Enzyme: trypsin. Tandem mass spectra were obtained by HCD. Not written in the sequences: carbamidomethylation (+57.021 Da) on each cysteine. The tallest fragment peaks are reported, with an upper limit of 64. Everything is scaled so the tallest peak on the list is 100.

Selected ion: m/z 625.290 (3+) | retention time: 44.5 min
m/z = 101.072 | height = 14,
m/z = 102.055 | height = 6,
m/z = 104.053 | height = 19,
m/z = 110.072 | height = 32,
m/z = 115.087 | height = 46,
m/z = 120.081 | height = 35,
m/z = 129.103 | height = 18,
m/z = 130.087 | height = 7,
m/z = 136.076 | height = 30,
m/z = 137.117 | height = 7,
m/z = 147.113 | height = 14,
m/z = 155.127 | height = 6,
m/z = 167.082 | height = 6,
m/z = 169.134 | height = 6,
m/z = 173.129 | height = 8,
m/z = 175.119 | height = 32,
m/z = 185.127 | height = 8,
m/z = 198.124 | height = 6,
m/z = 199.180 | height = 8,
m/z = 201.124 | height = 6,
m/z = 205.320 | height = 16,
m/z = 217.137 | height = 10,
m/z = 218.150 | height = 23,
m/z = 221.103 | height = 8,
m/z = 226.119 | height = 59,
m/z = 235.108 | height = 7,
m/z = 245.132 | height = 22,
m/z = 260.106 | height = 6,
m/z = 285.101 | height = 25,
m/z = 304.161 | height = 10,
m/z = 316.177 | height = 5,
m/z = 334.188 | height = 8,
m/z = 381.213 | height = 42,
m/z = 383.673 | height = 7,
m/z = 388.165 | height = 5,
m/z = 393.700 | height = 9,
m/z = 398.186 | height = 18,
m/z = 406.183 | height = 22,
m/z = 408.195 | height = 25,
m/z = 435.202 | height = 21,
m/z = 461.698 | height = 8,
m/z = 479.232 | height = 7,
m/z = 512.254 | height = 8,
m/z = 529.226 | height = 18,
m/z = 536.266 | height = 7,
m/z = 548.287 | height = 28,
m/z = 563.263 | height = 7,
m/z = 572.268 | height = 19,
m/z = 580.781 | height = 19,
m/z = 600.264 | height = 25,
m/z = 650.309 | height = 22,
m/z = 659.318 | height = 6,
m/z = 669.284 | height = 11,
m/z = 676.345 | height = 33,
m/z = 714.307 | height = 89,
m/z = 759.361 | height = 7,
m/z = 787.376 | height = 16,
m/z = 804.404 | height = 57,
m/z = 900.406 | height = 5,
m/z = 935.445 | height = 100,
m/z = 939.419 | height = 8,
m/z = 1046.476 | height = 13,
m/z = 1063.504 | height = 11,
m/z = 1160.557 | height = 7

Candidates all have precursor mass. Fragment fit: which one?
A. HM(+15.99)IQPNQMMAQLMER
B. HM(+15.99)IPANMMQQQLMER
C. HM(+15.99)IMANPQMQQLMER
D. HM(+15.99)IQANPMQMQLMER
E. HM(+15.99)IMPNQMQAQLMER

Answer: C, HM(+15.99)IMANPQMQQLMER.

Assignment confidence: near certain, 99%
Marked peaks: 101.07 -> immonium Q; 102.06 -> immonium E; 104.05 -> immonium M; 110.07 -> immonium H; 175.12 -> y1; 198.12 -> int PQ-CO; 217.14 -> int IM-CO; 221.10 -> b2-CH4SO; 226.12 -> int PQ; 245.13 -> int IM; 260.11 -> int QM; 285.10 -> b2; 304.16 -> y2; 334.19 -> b3-CH4SO; 388.17 -> int QMQ; 393.70 -> y6-H2O^2+; 398.19 -> b3; 406.18 -> b7^2+; 435.20 -> y3; 461.70 -> b8-NH3^2+; 529.23 -> b4; 536.27 -> b5-CH4SO; 548.29 -> y4; 572.27 -> y9-NH3^2+; 580.78 -> y9^2+; 600.26 -> b5; 650.31 -> b6-CH4SO; 659.32 -> y5-NH3; 676.35 -> y5; 714.31 -> b6; 787.38 -> y6-NH3; 804.40 -> y6; 935.45 -> y7; 939.42 -> b8; 1046.48 -> y8-NH3; 1063.50 -> y8; 1160.56 -> y9